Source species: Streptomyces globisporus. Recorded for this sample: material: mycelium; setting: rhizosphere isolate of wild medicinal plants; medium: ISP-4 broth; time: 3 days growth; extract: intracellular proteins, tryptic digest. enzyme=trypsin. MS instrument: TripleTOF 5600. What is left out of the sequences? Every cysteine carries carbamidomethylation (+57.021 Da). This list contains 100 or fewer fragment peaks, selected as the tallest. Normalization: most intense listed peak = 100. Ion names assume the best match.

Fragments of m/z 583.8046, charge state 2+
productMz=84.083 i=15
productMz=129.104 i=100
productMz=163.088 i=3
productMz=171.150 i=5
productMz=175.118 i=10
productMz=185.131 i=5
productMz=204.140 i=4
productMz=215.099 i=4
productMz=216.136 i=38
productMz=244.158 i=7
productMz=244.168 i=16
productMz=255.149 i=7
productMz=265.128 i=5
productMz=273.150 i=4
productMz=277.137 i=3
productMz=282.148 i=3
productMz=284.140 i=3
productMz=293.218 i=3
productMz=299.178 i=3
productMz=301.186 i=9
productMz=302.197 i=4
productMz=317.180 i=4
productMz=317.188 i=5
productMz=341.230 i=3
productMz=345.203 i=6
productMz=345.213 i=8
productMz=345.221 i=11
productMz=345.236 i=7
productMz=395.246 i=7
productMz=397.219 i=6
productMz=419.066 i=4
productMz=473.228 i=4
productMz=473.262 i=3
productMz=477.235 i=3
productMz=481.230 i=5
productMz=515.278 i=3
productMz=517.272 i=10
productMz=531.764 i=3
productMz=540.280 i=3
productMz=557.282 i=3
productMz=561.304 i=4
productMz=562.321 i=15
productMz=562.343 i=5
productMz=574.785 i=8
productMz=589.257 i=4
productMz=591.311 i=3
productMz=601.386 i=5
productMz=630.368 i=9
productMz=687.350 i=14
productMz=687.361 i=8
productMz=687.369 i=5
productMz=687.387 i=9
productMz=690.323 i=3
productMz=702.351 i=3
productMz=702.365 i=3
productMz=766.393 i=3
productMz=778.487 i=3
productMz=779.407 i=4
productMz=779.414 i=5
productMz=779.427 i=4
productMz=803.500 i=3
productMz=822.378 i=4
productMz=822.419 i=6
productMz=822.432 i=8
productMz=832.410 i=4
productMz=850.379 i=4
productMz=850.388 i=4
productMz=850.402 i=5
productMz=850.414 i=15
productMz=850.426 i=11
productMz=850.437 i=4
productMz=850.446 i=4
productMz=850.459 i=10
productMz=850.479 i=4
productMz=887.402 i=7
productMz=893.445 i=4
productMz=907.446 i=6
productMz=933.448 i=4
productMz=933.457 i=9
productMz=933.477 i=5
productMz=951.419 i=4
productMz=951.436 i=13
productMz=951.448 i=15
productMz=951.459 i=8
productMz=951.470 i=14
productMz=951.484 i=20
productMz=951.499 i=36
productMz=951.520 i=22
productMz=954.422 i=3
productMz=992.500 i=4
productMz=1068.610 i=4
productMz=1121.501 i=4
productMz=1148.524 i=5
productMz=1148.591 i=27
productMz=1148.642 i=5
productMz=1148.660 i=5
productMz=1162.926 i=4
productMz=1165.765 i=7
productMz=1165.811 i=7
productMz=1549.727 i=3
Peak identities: [(244.168, "y2 +PK"), (345.213, "y3 +T"), (517.272, "y5 +GD"), (687.369, "y7 +GL"), (850.426, "y8 +Y"), (951.484, "y9 +T"), (540.280, "y10 2+ +K"), (216.136, "b2 +SK"), (317.180, "b3 +T"), (129.104, "y1-H2O"), (832.410, "y8-H2O"), (933.477, "y9-H2O")]
Proposed peptide: SKTYGLGDTPK
Reliability: 99%
Modified residues: none | Molecular formula: C51H83N13O18 | Monoisotopic mass: 1165.5979 Da | Bond coverage: 7 of 10 | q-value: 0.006 | Protein: Hydrolase (SGL43_06456, A0ABN8VEE1) | Protein positions: 287-297 | Measured neutral mass: 1165.595 Da | Order not fixed by the main ion series: G5-L6, G7-D8, P10-K11